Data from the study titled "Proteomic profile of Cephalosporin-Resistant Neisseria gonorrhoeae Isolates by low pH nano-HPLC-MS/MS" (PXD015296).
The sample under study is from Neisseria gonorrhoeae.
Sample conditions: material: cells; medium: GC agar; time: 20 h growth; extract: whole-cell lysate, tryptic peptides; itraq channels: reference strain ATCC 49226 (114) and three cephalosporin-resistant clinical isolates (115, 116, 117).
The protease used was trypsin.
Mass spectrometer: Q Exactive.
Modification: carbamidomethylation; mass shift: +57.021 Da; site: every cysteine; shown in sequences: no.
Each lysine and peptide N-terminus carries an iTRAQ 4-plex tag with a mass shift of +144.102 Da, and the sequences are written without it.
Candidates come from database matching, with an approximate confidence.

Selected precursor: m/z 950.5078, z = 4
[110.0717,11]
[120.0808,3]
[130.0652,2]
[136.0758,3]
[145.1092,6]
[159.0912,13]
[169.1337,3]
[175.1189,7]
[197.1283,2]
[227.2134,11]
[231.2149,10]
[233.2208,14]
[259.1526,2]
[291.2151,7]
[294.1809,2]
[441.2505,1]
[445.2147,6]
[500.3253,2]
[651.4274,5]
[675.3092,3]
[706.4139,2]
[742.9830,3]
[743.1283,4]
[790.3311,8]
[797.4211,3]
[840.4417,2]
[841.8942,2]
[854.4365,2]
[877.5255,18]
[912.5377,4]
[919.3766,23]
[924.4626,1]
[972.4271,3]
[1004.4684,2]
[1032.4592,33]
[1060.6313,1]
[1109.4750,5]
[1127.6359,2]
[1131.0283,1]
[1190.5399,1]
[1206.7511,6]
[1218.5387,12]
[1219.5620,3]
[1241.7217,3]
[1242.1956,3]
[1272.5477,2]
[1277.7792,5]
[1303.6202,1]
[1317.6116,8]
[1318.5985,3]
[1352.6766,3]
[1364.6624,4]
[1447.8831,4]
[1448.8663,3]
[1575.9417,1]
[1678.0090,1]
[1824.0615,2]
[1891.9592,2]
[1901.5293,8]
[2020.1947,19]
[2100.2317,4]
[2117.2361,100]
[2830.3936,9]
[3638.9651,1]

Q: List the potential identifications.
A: NADTEDELWVVEHPPVFTQGLAGKPEHLLIR (prob. 0.99)

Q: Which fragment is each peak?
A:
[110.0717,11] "immonium H"
[120.0808,3] "immonium F"
[130.0652,2] "?"
[136.0758,3] "?"
[145.1092,6] "intact tag"
[159.0912,13] "immonium W"
[169.1337,3] "PV-CO internal"
[175.1189,7] "y1"
[197.1283,2] "PV internal"
[227.2134,11] "?"
[231.2149,10] "?"
[233.2208,14] "?"
[259.1526,2] "b1"
[291.2151,7] "?"
[294.1809,2] "PPV internal"
[441.2505,1] "PPVF internal"
[445.2147,6] "b3"
[500.3253,2] "?"
[651.4274,5] "y5"
[675.3092,3] "b5"
[706.4139,2] "y18^3"
[742.9830,3] "?"
[743.1283,4] "?"
[790.3311,8] "b6"
[797.4211,3] "?"
[840.4417,2] "?"
[841.8942,2] "b13^2"
[854.4365,2] "?"
[877.5255,18] "y7"
[912.5377,4] "y15^2"
[919.3766,23] "b7"
[924.4626,1] "?"
[972.4271,3] "?"
[1004.4684,2] "a8"
[1032.4592,33] "b8"
[1060.6313,1] "?"
[1109.4750,5] "?"
[1127.6359,2] "y19^2"
[1131.0283,1] "?"
[1190.5399,1] "a9"
[1206.7511,6] "y9"
[1218.5387,12] "b9"
[1219.5620,3] "?"
[1241.7217,3] "y21^2"
[1242.1956,3] "?"
[1272.5477,2] "?"
[1277.7792,5] "y10"
[1303.6202,1] "?"
[1317.6116,8] "b10"
[1318.5985,3] "?"
[1352.6766,3] "?"
[1364.6624,4] "?"
[1447.8831,4] "y12"
[1448.8663,3] "?"
[1575.9417,1] "y13"
[1678.0090,1] "?"
[1824.0615,2] "y15"
[1891.9592,2] "?"
[1901.5293,8] "?"
[2020.1947,19] "y17"
[2100.2317,4] "y18-NH3"
[2117.2361,100] "y18"
[2830.3936,9] "?"
[3638.9651,1] "?"

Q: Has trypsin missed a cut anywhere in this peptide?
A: Missed cleavages: none.

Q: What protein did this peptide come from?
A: Octanoyltransferase (lipB, Q5F8I1), residues 26 to 56.